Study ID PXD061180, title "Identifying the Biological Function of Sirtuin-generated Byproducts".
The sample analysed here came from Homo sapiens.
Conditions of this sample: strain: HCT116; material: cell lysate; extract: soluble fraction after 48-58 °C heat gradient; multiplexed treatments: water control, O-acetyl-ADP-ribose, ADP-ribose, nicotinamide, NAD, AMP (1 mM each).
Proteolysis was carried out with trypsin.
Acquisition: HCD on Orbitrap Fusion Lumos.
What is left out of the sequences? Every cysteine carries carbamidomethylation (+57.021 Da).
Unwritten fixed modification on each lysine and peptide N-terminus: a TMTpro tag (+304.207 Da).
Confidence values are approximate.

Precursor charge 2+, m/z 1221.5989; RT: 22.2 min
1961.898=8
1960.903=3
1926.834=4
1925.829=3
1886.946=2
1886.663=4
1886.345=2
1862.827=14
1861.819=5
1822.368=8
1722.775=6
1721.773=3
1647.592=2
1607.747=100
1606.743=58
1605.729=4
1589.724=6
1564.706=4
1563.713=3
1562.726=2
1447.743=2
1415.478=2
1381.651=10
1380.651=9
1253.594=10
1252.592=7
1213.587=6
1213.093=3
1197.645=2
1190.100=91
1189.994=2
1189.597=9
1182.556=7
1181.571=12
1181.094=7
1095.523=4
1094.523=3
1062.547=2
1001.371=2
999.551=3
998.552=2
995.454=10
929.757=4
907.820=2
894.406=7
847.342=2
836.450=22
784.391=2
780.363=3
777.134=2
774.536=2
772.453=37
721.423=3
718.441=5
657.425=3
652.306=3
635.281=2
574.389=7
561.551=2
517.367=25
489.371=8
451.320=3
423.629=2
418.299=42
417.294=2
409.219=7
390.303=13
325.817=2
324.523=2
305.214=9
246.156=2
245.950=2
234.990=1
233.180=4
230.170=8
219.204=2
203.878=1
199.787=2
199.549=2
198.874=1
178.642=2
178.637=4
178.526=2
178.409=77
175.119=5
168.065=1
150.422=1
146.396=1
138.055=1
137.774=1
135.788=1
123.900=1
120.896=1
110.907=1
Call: LVGM[Oxidation]DPEQASVTNQNEYAR, probability 0.99
PTMs: oxidation on M4 | Formula: C96[13C]7H165N27[15N]2O37S | Monoisotopic mass: 2441.1817 Da | Mass error: +0.6 ppm | Cleavages seen: 15 of 18 | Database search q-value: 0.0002 | Protein: Palmitoyltransferase ZDHHC20 (ZDHHC20, Q5W0Z9) | Location: 296-314 | Order taken from the database: P6-E7, A9-S10, N15-E16
Fragment annotation: y1 = 175.119 | y2 = 246.156 | intact tag = 305.214 | a1 = 390.303 | y3 = 409.219 | b1 = 418.299 | a2 = 489.371 | b2 = 517.367 | b3 = 574.389 | y5-NH3 = 635.281 | y5 = 652.306 | b4-CH4SO = 657.425 | b4 = 721.423 | b5-CH4SO = 772.453 | y6 = 780.363 | b5 = 836.450 | y7 = 894.406 | y8 = 995.454 | b7-CH4SO = 998.552 | b7-CH4SO iso1 = 999.551 | b7 = 1062.547 | y9 = 1094.523 | y9 iso1 = 1095.523 | precursor-CH4SO(2+) = 1189.597 | b9-CH4SO = 1197.645 | precursor-NH3(2+) = 1213.093 | precursor-NH3(2+) iso1 = 1213.587 | y11 = 1252.592 | y11 iso1 = 1253.594 | y12 = 1380.651 | y12 iso1 = 1381.651 | b11 = 1447.743 | y14-NH3 = 1589.724 | y14 = 1606.743 | y14 iso1 = 1607.747 | y15 = 1721.773 | y15 iso1 = 1722.775 | y17-CH4SO = 1861.819 | y17 = 1925.829 | y17 iso1 = 1926.834 | y18-CH4SO = 1960.903